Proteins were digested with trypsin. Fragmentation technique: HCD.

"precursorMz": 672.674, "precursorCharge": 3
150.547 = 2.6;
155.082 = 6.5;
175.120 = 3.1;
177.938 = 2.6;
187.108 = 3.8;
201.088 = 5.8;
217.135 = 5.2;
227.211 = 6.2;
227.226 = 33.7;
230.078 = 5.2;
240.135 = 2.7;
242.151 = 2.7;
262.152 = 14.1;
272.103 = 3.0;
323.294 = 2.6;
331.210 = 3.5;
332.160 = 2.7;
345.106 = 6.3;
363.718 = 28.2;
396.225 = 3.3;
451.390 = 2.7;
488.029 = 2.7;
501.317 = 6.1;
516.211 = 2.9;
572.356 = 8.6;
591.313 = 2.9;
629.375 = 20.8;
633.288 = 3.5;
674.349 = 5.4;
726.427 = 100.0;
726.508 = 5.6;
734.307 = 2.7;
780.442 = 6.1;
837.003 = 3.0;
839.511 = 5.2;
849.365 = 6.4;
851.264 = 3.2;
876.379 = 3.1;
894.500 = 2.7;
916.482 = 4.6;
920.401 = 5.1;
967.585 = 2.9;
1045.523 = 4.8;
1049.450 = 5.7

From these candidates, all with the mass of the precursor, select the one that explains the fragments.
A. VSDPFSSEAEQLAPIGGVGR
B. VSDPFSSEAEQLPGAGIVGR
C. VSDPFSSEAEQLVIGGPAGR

B, sequence VSDPFSSEAEQLPGAGIVGR.

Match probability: 99%
Marked peaks:
| m/z | ion |
|---|---|
| 155.082 | int. PG |
| 175.120 | y1 |
| 187.108 | b2 |
| 201.088 | int. EA |
| 242.151 | int. QL |
| 331.210 | y3 |
| 332.160 | int. PFS |
| 363.718 | y8^2+ |
| 396.225 | int. QLPG |
| 501.317 | y5 |
| 572.356 | y6 |
| 629.375 | y7 |
| 633.288 | b6 |
| 726.427 | y8 |
| 839.511 | y9 |
| 849.365 | b8 |
| 920.401 | b9 |
| 1049.450 | b10 |